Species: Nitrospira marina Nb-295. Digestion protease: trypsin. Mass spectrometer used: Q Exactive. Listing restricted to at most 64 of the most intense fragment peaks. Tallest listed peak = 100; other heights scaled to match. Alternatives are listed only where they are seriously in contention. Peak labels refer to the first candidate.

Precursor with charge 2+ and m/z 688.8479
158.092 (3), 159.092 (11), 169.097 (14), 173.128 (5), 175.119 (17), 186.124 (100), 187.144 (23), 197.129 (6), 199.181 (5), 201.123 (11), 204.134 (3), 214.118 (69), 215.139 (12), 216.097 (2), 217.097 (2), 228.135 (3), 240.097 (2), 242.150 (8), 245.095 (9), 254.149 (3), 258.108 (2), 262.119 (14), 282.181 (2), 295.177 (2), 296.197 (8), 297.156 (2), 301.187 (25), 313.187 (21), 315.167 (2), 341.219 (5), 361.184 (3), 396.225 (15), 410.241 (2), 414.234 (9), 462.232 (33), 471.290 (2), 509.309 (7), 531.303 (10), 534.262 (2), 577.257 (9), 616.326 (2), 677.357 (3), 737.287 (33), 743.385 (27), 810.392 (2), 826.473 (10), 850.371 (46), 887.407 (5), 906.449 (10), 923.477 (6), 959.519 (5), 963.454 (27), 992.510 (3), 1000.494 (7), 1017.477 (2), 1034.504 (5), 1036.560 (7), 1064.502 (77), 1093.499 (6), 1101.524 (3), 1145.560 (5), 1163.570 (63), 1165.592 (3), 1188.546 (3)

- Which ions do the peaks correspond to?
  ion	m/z
y1	175.119
y3	361.184
y4	462.232
y5	577.257
y6	737.287
y7	850.371
y8	963.454
y9	1064.502
y10	1163.570
b2	214.118
b3	313.187
b4	414.234
y1-NH3	158.092
y10-H2O	1145.560
b3-H2O	295.177
b4-H2O	396.225
b5-H2O	509.309
a2	186.124
int(VT-CO)	173.128
int(TI-CO)	187.144
int(TI-H2O)	197.129
int(VT)	201.123
int(TI)	215.139

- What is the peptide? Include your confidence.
  NVVTILC[+57.0215]DTGER (99%)

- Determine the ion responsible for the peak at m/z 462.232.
  That peak, m/z 462.232, is y4: the last 4 residues (TGER), charge 1+.

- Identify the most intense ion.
  The peak at m/z 186.124 is assigned to a2, which represents the first 2 residues (NV), charge 1+, minus CO.

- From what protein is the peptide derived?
  cysteine synthase (cysK, D8PE91, Nitrospira defluvii), residues 288 to 299.